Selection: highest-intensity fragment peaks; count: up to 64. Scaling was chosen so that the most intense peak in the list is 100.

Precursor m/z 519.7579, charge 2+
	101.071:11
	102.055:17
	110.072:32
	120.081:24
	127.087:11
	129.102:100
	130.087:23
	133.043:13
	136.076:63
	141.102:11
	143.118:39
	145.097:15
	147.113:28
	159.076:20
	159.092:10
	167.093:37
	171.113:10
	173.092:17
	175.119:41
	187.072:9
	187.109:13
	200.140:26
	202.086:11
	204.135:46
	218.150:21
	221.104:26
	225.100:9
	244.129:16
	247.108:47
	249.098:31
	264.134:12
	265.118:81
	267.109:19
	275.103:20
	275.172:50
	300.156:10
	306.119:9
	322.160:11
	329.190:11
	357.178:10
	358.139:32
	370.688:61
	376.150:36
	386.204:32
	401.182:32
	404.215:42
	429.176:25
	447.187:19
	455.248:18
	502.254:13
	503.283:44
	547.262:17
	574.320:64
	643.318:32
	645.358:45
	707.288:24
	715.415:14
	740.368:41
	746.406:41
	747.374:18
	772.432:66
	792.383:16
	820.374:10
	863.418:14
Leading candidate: EYTAAVE[Carbamidomethyl]AK
Probability correct: 75%
Not ruled out: anything else, 25%
Peak assignments:
- 102.055: a1
- 129.102: y1-H2O
- 130.087: y1-NH3
- 136.076: imm(Y)
- 147.113: y1
- 200.140: y2-H2O
- 218.150: y2
- 244.129: int. TAA
- 265.118: a2
- 275.103: b2-H2O
- 357.178: int. AVE[Carbamidomethyl]
- 376.150: b3-H2O
- 386.204: y3-H2O
- 404.215: y3
- 447.187: b4-H2O
- 503.283: y4
- 574.320: y5
- 645.358: y6
- 746.406: y7

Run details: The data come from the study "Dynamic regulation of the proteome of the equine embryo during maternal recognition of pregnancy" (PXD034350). Sampled organism(s): Equus caballus. The sample: material: embryo (conceptus). Enzymatic digestion was performed using trypsin. Instrument: Q Exactive HF; fragmentation: HCD.